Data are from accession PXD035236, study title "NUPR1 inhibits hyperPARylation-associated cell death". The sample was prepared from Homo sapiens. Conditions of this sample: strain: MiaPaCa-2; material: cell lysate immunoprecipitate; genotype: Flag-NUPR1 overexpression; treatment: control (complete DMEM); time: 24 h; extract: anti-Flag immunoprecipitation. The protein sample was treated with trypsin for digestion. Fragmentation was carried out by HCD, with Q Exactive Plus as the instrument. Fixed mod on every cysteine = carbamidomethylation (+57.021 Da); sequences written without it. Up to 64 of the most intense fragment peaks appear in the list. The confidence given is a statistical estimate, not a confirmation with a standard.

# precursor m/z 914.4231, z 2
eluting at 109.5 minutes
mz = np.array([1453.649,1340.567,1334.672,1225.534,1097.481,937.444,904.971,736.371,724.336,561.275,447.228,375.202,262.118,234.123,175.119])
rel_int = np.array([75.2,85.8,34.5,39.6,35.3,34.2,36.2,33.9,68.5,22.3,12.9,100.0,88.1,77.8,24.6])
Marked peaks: 175.119 -> y1; 447.228 -> y4; 561.275 -> y5; 724.336 -> y6; 937.444 -> y8; 1097.481 -> y9; 1225.534 -> y10; 1340.567 -> y11; 1453.649 -> y12; 262.118 -> b2; 375.202 -> b3; 234.123 -> a2
Assignment: NFILDQCNVYNSGQR
Assignment confidence: 99%
Close rivals: -
PTMs: only the fixed ones
Molecular formula: C77H118N24O26S
Calculated mass: 1826.8370 Da
Mass error: -2.9 ppm
Intensity explained: 86%
Bonds covered: 10 of 14
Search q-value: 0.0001
Protein match: Heterogeneous nuclear ribonucleoprotein U-like protein 2 (HNRNPUL2, Q1KMD3)
Protein positions: 532-546
Residues the ladder does not order: N1-F2, N8-V9, S12-Q14